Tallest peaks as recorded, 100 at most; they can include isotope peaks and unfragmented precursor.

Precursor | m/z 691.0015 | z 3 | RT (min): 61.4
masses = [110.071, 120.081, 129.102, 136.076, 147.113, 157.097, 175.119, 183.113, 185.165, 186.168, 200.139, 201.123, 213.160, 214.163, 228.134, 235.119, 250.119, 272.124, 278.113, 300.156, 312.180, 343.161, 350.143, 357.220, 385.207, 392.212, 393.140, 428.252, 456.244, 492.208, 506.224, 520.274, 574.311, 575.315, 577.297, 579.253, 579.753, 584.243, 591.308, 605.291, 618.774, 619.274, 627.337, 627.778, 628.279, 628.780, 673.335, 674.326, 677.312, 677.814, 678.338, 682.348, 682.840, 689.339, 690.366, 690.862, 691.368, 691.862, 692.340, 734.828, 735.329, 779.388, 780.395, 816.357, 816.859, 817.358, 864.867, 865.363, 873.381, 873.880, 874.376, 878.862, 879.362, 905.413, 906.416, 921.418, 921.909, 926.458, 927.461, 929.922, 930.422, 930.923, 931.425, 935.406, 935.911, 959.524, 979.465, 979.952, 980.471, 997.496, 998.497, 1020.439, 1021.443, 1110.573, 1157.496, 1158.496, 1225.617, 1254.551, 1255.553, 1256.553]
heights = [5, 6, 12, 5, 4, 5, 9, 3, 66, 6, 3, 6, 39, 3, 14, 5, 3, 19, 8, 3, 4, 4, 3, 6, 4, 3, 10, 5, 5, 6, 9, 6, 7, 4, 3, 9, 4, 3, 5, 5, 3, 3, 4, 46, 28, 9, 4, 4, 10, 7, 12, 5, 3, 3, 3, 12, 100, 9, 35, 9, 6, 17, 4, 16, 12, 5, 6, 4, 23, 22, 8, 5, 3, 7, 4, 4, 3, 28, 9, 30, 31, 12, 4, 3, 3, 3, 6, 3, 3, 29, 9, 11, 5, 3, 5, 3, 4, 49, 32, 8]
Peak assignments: y1+ = 175.12 | y2+ = 312.18 | y4+ = 574.31 | y5+ = 689.34 | y7+ = 905.41 | y8+ = 1020.44 | y9+ = 1157.50 | y9++ = 579.25 | y10+ = 1254.55 | y10++ = 627.78 | y11++ = 677.31 | y12++ = 734.83 | y13++ = 816.36 | y14++ = 873.38 | y15++ = 929.92 | y16++ = 979.47 | b2+ = 213.16 | y10-H2O++ = 618.77 | y14-NH3++ = 864.87 | y15-NH3++ = 921.42 | a2+ = 185.17 | internal IN-CO = 200.14 | internal IN = 228.13 | internal PH = 235.12 | internal NY-CO = 250.12 | internal NY = 278.11 | internal NYD = 393.14 | internal NYDV = 492.21 | internal INYD = 506.22 | imm. H = 110.07 | imm. Y = 136.08 | a2+ iso1 = 186.17 | b2+ iso1 = 214.16 | y4+ iso1 = 575.32 | y9++ iso1 = 579.75 | y10-H2O++ iso1 = 619.27 | y10++ iso1 = 628.28 | y10++ iso2 = 628.78 | y11++ iso1 = 677.81 | y12++ iso1 = 735.33 | y13++ iso1 = 816.86 | y13++ iso2 = 817.36 | y14-NH3++ iso1 = 865.36 | y14++ iso1 = 873.88 | y14++ iso2 = 874.38 | y7+ iso1 = 906.42 | y15++ iso1 = 930.42 | y15++ iso2 = 930.92 | y15++ iso3 = 931.43 | y8+ iso1 = 1021.44 | y9+ iso1 = 1158.50 | y10+ iso1 = 1255.55 | y10+ iso2 = 1256.55
Sequence: LVINYDVPHDSEDYVHR [confident]
Modifications: none
Formula: C92H135N25O30
Error: +1.0 ppm
Intensity explained: 60%
Backbone bonds with an ion: 14 of 16
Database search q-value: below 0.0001
Measured neutral mass: 2069.983 Da
Probable co-eluting peptide: GVDIAFTSAGAGTSK (2+, m/z 691.35): y1+ = 147.11 | b2+ = 157.10 | b3+ = 272.12 | b4+ = 385.21 | y4+ = 392.21 | b5+ = 456.24 | y6+ = 520.27 | y7+ = 591.31 | y8+ = 678.34 | y9+ = 779.39 | y10+ = 926.46 | y11+ = 997.50 | y12+ = 1110.57

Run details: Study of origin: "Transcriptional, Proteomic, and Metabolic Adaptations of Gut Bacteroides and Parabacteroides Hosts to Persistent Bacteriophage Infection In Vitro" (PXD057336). Digest: trypsin. Precursors were fragmented using HCD; instrument: Orbitrap Exploris 480.